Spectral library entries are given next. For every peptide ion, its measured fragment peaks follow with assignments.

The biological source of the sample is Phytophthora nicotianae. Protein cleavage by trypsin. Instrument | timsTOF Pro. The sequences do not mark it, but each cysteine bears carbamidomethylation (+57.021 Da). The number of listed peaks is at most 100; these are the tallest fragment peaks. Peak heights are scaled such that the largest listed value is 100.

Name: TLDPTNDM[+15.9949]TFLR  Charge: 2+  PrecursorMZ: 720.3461
210.379 2; 221.914 1; 274.122 3; 289.149 1; 306.169 1; 325.176 1; 330.168 8 [b(3)]; 410.238 1
434.170 2; 435.241 3; 455.247 1; 460.186 2; 499.788 2; 506.765 1; 517.268 3; 528.269 2 [b(5)]
536.318 5 [y(4)]; 538.796 2; 543.214 3; 544.255 2; 547.290 1; 548.266 4; 556.271 10; 558.687 1
561.357 1; 572.275 3; 580.204 2; 594.290 7; 604.777 1 [y(10)-NH3++]; 619.373 4; 623.310 1; 624.297 4 [b(6)-H2O]
664.304 2; 665.314 9; 670.839 2; 678.279 2; 683.360 3 [y(5)]; 691.342 3; 698.859 3; 711.345 11 [parent-H2O++]
726.444 2; 729.442 2; 734.389 3 [y(6)-CH4SO]; 738.392 2; 741.422 3; 758.431 3; 779.429 2; 788.410 10
794.370 5; 798.379 2 [y(6)]; 799.359 2; 805.366 1; 807.077 1; 840.410 2; 845.435 25; 848.428 1 [y(7)-CH4SO]
880.447 2; 882.830 1; 893.471 1; 895.422 12; 898.856 1; 899.533 2; 906.468 1; 912.431 18 [y(7)]
949.416 3; 953.431 2; 975.452 3; 977.421 2; 1008.496 14; 1008.611 2; 1010.516 2; 1013.463 12 [y(8)]
1019.491 1; 1026.592 2; 1034.484 1; 1046.521 2; 1048.547 2; 1075.571 2; 1085.571 2; 1091.530 7
1109.567 3; 1110.528 100 [y(9)]; 1155.571 3; 1161.555 8 [y(10)-CH4SO]; 1166.573 15; 1182.518 1; 1191.508 6; 1207.603 11
1225.565 57 [y(10)]; 1279.547 3; 1308.580 6; 1326.635 5; 1336.585 5; 1338.593 1; 1404.662 4; 1405.665 6
1422.681 22; 1439.695 80 [parent]; 1441.692 10; 1718.822 3
How sure: high, 99%